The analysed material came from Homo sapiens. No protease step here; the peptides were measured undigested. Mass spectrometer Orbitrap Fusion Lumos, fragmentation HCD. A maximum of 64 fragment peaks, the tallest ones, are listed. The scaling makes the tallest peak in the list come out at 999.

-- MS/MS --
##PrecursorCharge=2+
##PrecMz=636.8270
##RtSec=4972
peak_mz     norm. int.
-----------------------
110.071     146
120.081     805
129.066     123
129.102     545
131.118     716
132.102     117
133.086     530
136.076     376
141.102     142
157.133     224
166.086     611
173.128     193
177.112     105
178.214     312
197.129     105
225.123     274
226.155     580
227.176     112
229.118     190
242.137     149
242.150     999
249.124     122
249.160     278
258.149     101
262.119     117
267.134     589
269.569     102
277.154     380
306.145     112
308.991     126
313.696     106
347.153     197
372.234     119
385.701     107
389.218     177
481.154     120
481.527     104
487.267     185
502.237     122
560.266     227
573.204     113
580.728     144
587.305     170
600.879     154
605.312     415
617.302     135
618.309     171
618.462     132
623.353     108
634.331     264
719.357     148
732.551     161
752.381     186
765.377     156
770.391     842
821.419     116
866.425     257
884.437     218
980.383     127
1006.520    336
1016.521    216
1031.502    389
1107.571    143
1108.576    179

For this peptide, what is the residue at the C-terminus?
Phenylalanine (F).

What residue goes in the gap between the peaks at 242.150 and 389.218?
Gap 147.068: phenylalanine (F), residue mass 147.068.

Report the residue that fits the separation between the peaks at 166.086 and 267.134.
Spacing 101.048 -> threonine (T), residue mass 101.048.

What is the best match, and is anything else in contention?
LQFNPKFMTF (99%)

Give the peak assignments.
120.081 -> imm. F; 166.086 -> y1; 225.123 -> b2-NH3; 242.150 -> b2; 249.124 -> y2-H2O; 267.134 -> y2; 385.701 -> y6²⁺; 389.218 -> b3; 487.267 -> FNPK internal; 605.312 -> PKFMT internal; 752.381 -> y6-H2O; 770.391 -> y6; 866.425 -> y7-H2O; 884.437 -> y7; 1006.520 -> b8; 1031.502 -> y8; 1107.571 -> b9; 1108.576 -> b9 M+1